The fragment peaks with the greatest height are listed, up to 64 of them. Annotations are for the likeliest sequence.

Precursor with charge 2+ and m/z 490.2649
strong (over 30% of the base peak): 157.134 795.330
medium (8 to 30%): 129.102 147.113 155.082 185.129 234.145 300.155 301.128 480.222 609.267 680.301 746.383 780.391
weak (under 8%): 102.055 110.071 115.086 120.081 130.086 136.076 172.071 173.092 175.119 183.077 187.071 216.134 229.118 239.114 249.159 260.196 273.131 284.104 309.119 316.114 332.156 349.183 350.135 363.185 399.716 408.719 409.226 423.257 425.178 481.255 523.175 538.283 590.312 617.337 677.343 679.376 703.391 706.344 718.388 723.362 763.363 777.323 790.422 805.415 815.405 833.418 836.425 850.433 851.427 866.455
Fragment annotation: 147.113 (y1+ +K), 234.145 (y2+ +S), 363.185 (y3+ +E), 185.129 (b2+ +AI), 617.337 (b5+ +RFE), 746.383 (b6+ +E), 833.418 (b7+ +S), 129.102 (y1-H2O+), 130.086 (y1-NH3+), 216.134 (y2-H2O+), 815.405 (b7-H2O+), 157.134 (a2+), 718.388 (a6+), 805.415 (a7+), 481.255 (prec-H2O++), 102.055 (imm. E), 120.081 (imm. F)
Putative peptide: AIRFEESK [probable]
Error: +1.8 ppm; Explained intensity: 36%; Taxon: Cellulophaga lytica; Measured neutral mass: 978.515 Da; Order not fixed by the main ion series: A1-I2, R3-E5
Further peaks fit a co-eluting peptide: AIDAEMSSR/2 at m/z 490.23, with 175.119 (y1+), 300.155 (b3+), 349.183 (y3+), 480.222 (y4+), 609.267 (y5+), 680.301 (y6+), 795.330 (y7+)

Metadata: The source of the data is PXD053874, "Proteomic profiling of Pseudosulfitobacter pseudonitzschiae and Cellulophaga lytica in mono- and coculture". Species listed for the study: Cellulophaga lytica and Pseudosulfitobacter pseudonitzschiae. Cells harvested from RMAR agar plates, lysed in SDS/DTT buffer by sonication, digested using protein aggregation capture on microparticles; nano-LC (nLC1000) Orbitrap Exploris 480 data-dependent MS/MS, label-free quantification with MaxQuant. Conditions of this sample: material: cells from agar colonies; medium: RMAR agar (1.2% agar). The protein sample was treated with trypsin for digestion. These are HCD spectra acquired on Orbitrap Exploris 480.